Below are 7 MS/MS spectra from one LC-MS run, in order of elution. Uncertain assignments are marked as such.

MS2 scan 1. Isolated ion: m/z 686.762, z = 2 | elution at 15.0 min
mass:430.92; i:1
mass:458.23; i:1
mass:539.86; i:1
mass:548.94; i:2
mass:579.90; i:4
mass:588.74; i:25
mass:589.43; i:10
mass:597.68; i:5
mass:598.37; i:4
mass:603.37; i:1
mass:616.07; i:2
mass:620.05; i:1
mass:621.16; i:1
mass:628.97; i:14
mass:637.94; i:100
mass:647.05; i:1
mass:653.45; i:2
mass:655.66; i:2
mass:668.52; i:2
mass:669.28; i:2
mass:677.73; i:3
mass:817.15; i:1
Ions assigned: 628.97 = b4-H2O, 637.94 = p-H3PO4++, 677.73 = p-H2O++
Call: S[Phospho]RS[Phospho]RTS[Phospho]PVSR
ID confidence: unlikely, 25%
Not ruled out: S[Phospho]RSRT[Phospho]S[Phospho]PVSR [unlikely, 5%]; another sequence or form [likely, 70%]
Measured neutral mass: 1371.509 Da

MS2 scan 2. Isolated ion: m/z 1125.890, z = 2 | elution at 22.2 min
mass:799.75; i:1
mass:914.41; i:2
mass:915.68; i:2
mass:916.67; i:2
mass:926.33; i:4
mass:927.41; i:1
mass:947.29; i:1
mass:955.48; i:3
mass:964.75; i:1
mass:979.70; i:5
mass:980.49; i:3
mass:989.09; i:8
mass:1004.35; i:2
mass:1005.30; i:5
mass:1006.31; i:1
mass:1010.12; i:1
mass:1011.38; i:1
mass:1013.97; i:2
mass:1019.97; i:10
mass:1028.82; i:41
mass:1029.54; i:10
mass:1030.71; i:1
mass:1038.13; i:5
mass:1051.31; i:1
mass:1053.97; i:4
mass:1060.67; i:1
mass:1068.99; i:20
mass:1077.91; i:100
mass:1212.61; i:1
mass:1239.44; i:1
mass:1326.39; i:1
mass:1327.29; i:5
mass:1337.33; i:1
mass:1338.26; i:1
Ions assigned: 914.41 = y7, 1029.54 = y8, 989.09 = b8-NH3, 1239.44 = b11-H3PO4, 1030.71 = y8 13C
Call: S[Phospho]GKNS[Phospho]QEDSEDS[Phospho]EEKDVK
ID confidence: unlikely, 35%
Not ruled out: S[Phospho]GKNSQEDS[Phospho]EDS[Phospho]EEKDVK [unlikely, 30%]; SGKNS[Phospho]QEDS[Phospho]EDS[Phospho]EEKDVK [unlikely, 15%]; another sequence or form [unlikely, 20%]
Measured neutral mass: 2249.765 Da

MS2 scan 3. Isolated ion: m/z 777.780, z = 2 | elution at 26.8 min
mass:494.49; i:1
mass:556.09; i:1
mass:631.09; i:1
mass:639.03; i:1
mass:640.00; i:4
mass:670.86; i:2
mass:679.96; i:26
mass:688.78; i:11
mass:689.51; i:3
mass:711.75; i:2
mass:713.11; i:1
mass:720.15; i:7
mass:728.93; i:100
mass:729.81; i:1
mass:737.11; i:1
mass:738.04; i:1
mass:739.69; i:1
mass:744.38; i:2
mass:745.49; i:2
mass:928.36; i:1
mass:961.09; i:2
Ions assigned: 720.15 = y5, 556.09 = b4-H3PO4, 737.11 = b5-H3PO4, 728.93 = p-H3PO4++
Call: S[Phospho]RS[Phospho]YT[Phospho]PEYRR
ID confidence: possible, 45%
Not ruled out: S[Phospho]RSY[Phospho]T[Phospho]PEYRR [unlikely, 10%]; SRS[Phospho]Y[Phospho]T[Phospho]PEYRR [unlikely, 5%]; another sequence or form [possible, 40%]
Measured neutral mass: 1553.545 Da

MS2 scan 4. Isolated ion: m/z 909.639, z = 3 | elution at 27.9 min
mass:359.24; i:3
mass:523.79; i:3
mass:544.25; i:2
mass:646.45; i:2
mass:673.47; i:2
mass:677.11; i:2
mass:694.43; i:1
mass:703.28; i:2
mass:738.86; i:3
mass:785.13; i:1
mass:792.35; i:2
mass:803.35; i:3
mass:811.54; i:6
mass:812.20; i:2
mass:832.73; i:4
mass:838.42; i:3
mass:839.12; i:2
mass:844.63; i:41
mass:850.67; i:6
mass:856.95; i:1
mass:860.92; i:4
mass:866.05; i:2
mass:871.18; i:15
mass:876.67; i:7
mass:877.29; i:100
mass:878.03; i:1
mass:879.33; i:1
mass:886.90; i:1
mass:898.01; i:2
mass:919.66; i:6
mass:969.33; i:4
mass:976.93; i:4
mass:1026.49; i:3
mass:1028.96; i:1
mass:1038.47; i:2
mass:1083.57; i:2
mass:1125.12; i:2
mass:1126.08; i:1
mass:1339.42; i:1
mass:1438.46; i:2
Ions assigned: 359.24 = y3, 523.79 = y9++, 738.86 = y13++, 803.35 = y14++, 677.11 = b5, 919.66 = y16-H3PO4++, 976.93 = y17-H3PO4++, 1125.12 = y19-H3PO4++, 1339.42 = b11-H3PO4, 877.29 = p-H3PO4+++
Call: GRS[Phospho]T[Phospho]DDYS[Phospho]EADEDDEEEGKPSR
ID confidence: probable, 90%
Molecular formula: C97H150N29O57P3; Cleavages seen: 5 of 21; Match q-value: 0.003; Measured neutral mass: 2725.895 Da

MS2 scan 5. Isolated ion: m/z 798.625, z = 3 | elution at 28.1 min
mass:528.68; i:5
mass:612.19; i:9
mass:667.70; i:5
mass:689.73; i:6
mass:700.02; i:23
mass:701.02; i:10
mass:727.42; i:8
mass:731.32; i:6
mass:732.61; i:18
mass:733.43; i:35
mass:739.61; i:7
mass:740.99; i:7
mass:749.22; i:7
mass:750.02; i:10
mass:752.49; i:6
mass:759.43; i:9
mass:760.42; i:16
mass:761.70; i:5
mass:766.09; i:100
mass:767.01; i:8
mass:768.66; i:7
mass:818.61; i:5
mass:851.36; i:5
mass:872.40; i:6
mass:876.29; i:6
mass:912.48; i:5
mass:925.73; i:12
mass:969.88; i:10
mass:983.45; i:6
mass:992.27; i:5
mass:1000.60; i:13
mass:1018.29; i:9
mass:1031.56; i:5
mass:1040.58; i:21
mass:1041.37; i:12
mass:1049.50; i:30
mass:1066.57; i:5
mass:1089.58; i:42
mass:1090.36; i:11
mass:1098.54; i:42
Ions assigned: 1098.54 = y18++, 732.61 = y18+++, 759.43 = y7-H3PO4, 876.29 = y15-H3PO4++, 1049.50 = y18-H3PO4++, 1089.58 = y18-H2O++, 760.42 = b13-H2O++, 1018.29 = y17++ or b17++, 766.09 = p-H3PO4+++
Call: VVC[Carbamidomethyl]DADDS[Phospho]DS[Phospho]DVVSDKS[Phospho]GKR
ID confidence: unlikely, 30%
Not ruled out: VVC[Carbamidomethyl]DADDS[Phospho]DS[Phospho]DVVS[Phospho]DKSGKR [unlikely, 25%]; VVC[Carbamidomethyl]DADDS[Phospho]DSDVVS[Phospho]DKS[Phospho]GKR [unlikely, 20%]; VVC[Carbamidomethyl]DADDSDS[Phospho]DVVS[Phospho]DKS[Phospho]GKR [unlikely, 10%]; another sequence or form [unlikely, 15%]
Measured neutral mass: 2392.853 Da

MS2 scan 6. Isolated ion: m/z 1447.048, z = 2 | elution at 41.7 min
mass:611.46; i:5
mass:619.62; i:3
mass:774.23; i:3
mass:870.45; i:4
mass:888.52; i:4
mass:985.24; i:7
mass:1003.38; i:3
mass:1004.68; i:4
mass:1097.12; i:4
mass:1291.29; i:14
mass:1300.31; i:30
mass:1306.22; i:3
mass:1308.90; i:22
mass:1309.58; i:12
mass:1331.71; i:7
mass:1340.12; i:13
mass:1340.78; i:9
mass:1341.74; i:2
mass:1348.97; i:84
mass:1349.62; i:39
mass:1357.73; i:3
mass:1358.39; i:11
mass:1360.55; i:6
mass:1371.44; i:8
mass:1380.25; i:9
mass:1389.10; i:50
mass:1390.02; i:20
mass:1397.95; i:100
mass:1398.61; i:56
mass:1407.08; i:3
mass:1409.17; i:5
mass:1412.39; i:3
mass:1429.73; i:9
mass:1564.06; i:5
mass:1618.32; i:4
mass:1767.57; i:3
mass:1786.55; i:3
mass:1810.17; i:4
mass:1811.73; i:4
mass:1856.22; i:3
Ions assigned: 888.52 = y8, 1003.38 = y9, 1360.55 = y12, 611.46 = b5, 774.23 = b6, 870.45 = y8-H2O, 1767.57 = y15-H2O, 1306.22 = b10-H3PO4, 1397.95 = p-H3PO4++
Call: NRKPDYS[Phospho]S[Phospho]S[Phospho]EEELDDSPDVLDSR
ID confidence: possible, 50%
Not ruled out: NRKPDY[Phospho]S[Phospho]SS[Phospho]EEELDDSPDVLDSR [unlikely, 5%]; NRKPDY[Phospho]SS[Phospho]S[Phospho]EEELDDSPDVLDSR [unlikely, 5%]; another sequence or form [possible, 40%]
Measured neutral mass: 2892.081 Da

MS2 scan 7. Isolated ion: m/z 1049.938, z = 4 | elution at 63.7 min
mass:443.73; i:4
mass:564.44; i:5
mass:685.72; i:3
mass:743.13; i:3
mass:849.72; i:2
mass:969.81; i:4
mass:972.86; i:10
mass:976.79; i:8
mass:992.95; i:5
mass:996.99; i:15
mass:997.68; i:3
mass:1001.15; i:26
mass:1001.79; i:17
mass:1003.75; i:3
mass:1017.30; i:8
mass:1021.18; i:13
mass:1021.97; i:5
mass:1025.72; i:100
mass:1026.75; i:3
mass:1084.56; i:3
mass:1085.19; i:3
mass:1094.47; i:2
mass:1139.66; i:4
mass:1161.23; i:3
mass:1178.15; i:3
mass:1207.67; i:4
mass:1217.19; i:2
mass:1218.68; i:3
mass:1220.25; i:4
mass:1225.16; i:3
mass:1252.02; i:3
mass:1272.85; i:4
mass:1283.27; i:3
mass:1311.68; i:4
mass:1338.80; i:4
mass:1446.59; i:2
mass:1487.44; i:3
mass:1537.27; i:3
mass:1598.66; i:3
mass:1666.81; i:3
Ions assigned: 443.73 = y8++, 564.44 = y10++, 743.13 = y13++, 1218.68 = y20++, 997.68 = y24+++, 1666.81 = y27++, 1094.47 = b9, 1207.67 = b10, 1446.59 = y24-H3PO4++, 1025.72 = p-H3PO4++++
Call: HQIVC[Carbamidomethyl]INNDLS[Phospho]EEES[Phospho]DDES[Phospho]EEDEIKLC[Carbamidomethyl]GILPAKK
ID confidence: likely, 80%
Not ruled out: another sequence or form [unlikely, 20%]
Measured neutral mass: 4195.723 Da

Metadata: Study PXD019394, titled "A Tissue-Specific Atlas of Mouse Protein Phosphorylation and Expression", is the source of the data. This one is from Mus musculus. Tissue protein extracts separated by SDS-PAGE (65 µg), gel slices digested in-gel with trypsin; phosphopeptides enriched by SCX fractionation and IMAC; LC-MS/MS on LTQ-Velos-Orbitrap. Sample conditions: run type: fraction series; material: testis; extract: phosphopeptides, SCX-IMAC enrichment; fraction: 11. Digested with trypsin. The data were collected using CID fragmentation. Fragment m/z values are accurate only to about 0.5.